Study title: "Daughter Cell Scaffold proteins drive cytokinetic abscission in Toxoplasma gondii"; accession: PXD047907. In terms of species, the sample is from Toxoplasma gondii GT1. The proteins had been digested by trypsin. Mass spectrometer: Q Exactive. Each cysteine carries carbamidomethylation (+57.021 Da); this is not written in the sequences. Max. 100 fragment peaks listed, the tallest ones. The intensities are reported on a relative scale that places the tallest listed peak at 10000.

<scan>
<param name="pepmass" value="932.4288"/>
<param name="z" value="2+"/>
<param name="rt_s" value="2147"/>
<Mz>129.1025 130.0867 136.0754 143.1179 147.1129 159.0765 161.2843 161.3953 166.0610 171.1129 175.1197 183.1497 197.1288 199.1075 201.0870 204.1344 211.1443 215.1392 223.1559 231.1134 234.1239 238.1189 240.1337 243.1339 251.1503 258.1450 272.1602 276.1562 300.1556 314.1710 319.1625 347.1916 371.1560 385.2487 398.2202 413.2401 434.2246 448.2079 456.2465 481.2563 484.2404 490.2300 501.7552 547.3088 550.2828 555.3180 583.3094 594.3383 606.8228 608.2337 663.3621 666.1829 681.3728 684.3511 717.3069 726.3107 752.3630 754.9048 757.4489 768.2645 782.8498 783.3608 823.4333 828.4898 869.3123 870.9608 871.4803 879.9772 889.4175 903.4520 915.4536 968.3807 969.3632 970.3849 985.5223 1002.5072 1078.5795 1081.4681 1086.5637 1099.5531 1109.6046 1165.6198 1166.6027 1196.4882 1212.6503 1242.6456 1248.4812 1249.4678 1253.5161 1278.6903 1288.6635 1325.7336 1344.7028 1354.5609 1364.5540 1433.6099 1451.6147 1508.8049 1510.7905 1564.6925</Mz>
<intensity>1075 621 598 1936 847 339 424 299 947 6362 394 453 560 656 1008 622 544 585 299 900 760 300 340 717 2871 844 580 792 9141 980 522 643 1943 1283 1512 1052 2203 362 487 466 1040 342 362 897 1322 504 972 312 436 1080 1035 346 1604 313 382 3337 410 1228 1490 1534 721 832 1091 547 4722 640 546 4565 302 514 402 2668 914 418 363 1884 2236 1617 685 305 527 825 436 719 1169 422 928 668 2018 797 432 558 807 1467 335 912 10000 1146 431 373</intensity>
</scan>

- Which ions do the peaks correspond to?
  129.1025  y1-H2O
130.0867  y1-NH3
143.1179  a2
147.1129  y1
159.0765  int TG
171.1129  b2
183.1497  int LP-CO
199.1075  int PT
201.0870  int AE
204.1344  y2
211.1443  int LP
215.1392  int EL-CO
243.1339  int EL
272.1602  a3
300.1556  b3
314.1710  int AEL
319.1625  y3
371.1560  int PTGD
413.2401  b4
448.2079  y4
484.2404  int PTGDI
583.3094  int PTGDIV
608.2337  y5
717.3069  y13-H2O 2+
726.3107  y13 2+
768.2645  y6
782.8498  y14 2+
869.3123  y7
968.3807  y8
1078.5795  b11-H2O
1081.4681  y9
1196.4882  y10
1253.5161  y11
1354.5609  y12
1433.6099  y13-H2O
1451.6147  y13
1564.6925  y14

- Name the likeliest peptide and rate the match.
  {"VAELPTGDIVTCCEDGK": 0.99}

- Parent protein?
  PUL domain-containing protein (TGGT1_288210, S7UQ70), residues 323 to 339.

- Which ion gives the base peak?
  Peak m/z 1451.6147 -> y13: the last 13 residues (PTGDIVTCCEDGK), charge 1+.

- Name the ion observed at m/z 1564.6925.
  That's y14 at m/z 1564.6925, in other words the last 14 residues (LPTGDIVTCCEDGK), charge 1+.

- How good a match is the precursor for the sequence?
  Calculated m/z: 932.4268; error: +2.2 ppm.